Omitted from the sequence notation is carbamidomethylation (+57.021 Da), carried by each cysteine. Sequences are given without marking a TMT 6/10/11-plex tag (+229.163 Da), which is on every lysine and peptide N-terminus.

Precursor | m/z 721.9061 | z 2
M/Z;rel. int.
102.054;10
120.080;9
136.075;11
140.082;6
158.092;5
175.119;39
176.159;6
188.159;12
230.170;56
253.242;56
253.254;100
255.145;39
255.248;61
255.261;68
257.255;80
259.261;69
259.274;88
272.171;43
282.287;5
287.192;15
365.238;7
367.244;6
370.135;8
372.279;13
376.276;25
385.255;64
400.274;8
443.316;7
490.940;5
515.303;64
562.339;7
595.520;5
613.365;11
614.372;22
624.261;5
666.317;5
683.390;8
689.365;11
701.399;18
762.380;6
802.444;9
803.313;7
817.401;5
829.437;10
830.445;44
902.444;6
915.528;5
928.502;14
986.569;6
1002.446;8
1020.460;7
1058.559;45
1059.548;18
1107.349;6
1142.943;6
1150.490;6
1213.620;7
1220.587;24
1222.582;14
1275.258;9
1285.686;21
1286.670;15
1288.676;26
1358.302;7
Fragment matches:
- 175.119: y1
- 272.171: y2
- 385.255: y3
- 613.365: y5
- 829.437: y7
- 928.502: y8
- 287.192: b1
- 400.274: b2
- 515.303: b3
- 614.372: b4
- 701.399: b5
- 830.445: b6
- 1058.559: b8
- 158.092: y1-NH3
- 255.145: y2-NH3
- 367.244: y3-H2O
- 683.390: b5-H2O
- 372.279: a2
- 802.444: a6
- 102.054: E immonium
- 230.170: cleaved tag
Assignment: GLDVSEIDIPR
How sure: high
Modified residues: only the fixed ones | Precursor mass error: -0.2 ppm | Explained intensity: 39% | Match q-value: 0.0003 | Species: Mytilus galloprovincialis | Precursor neutral mass: 1441.798 Da | Stretches of unproven order: I7-D8

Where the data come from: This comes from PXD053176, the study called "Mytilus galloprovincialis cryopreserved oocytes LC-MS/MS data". The biological source of the sample is Mytilus galloprovincialis. Sample details: material: oocytes; multiplexed conditions: seawater control, DMSO 1.5 M, ethylene glycol 1.5 M, each cryoprotectant with flash freezing or monitored slow freezing; fraction: 3. Digestion protease: trypsin. MS instrument: LTQ Orbitrap Elite.